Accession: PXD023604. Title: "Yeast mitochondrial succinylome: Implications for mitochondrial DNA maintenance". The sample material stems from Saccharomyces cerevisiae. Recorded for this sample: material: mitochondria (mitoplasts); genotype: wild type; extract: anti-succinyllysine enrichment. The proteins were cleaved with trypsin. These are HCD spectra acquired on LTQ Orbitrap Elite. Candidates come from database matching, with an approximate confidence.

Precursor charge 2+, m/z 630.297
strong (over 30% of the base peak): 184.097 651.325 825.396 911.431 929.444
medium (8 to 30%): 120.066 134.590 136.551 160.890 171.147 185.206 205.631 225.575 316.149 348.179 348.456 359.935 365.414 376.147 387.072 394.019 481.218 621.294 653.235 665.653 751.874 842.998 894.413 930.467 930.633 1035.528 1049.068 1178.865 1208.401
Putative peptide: HSANAGLSSSK[+100.0160]T
Estimated probability: 0.40
Measured neutral mass: 1258.579 Da
Fragment ions:
651.325 b7
825.396 b9
621.294 precursor-H2O 2+
348.179 y2
894.413 b10-H2O
481.218 b5
120.066 y1